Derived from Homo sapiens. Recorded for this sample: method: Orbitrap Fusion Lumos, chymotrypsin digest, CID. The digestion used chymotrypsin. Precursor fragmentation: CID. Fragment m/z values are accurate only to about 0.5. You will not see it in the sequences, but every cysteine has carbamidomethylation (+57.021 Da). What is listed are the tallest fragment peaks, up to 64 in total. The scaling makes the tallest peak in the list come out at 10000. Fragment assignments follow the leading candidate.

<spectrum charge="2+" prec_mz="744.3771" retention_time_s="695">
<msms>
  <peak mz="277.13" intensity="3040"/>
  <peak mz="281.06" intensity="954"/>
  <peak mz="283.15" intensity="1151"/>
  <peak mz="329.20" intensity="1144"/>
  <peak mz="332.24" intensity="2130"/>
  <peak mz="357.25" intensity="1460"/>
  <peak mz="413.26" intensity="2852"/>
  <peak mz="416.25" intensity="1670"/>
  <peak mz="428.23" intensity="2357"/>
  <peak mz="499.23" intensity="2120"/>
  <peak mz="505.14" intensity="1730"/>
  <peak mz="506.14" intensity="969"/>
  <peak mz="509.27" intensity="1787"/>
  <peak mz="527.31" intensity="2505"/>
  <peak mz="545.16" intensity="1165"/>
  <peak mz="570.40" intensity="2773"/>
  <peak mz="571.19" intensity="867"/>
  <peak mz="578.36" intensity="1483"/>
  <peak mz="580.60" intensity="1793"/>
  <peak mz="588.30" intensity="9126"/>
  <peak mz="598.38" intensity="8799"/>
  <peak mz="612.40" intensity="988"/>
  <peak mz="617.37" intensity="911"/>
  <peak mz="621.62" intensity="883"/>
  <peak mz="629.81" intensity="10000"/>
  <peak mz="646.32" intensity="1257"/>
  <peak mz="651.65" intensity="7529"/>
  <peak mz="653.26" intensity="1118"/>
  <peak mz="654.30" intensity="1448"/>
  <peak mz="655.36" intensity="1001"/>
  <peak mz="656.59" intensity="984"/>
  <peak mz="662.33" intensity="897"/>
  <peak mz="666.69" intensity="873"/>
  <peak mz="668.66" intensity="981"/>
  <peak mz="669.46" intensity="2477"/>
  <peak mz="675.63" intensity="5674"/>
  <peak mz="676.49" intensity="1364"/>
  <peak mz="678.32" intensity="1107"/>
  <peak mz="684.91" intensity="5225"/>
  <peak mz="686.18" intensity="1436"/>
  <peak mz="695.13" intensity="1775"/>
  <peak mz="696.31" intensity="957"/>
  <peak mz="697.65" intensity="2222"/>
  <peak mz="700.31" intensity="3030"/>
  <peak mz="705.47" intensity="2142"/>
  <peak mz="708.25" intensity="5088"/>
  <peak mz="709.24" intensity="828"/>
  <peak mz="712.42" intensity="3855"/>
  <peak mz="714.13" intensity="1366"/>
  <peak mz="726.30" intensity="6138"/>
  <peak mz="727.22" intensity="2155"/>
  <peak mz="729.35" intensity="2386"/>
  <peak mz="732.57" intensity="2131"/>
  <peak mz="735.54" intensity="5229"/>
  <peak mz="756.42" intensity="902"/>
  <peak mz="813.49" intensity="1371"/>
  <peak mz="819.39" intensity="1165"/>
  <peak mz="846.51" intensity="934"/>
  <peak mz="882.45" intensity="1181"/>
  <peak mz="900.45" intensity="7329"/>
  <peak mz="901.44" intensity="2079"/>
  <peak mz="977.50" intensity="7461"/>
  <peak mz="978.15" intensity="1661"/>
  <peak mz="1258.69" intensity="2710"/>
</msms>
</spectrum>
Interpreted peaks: y6 at 588.30; y7 +S at 675.63; y8 +G at 732.57; y9 +S at 819.39; y13 at 1258.69; y13++ at 629.81; b5 at 570.40; b6 +V at 669.46; b7 +S at 756.42; b8 +G at 813.49; b9 +S at 900.45; y4-H2O at 416.25; b9-H2O at 882.45; b14++ or y14-H2O++ at 684.91; precursor-H2O++ at 735.54; y7 13C at 676.49; b9 13C at 901.44
Proposed sequence: TQPRSVSGSPGQSVT, confident
PTMs: none
Mass error: +1.4 ppm
Bond coverage: 6 of 14
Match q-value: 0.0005
Species: Homo sapiens
Neutral mass: 1486.740 Da
Order taken from the database: T1-Q2, P3-S5, P10-T15